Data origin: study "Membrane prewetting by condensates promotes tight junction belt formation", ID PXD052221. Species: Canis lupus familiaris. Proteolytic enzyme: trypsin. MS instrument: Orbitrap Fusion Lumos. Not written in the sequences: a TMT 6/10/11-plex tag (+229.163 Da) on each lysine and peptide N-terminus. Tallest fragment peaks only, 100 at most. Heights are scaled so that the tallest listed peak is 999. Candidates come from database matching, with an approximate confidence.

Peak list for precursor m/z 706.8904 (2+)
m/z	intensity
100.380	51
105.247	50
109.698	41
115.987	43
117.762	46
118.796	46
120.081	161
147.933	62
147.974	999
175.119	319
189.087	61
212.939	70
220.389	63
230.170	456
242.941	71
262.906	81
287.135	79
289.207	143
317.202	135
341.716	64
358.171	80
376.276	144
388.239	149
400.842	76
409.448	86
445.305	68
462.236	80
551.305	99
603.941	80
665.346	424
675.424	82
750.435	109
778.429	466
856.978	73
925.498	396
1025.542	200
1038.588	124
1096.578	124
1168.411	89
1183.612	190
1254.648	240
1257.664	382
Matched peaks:
778.429 b5
230.170 whole tag
665.346 b4
925.498 b6
175.119 y1
1025.542 y8
120.081 F immonium
388.239 b2
289.207 a1
317.202 b1
1038.588 b7
1096.578 y9
750.435 a5
551.305 b3
462.236 int AYNI
358.171 y3-NH3
287.135 y2-NH3
Candidates: {"SAYNIFIAER": "almost certain"}
PTMs: only the fixed ones | Theoretical neutral mass: 1411.7663 Da | Precursor error: -0.0 ppm | Backbone bonds with an ion: 8 of 9 | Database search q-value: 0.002 | Taxon: Canis lupus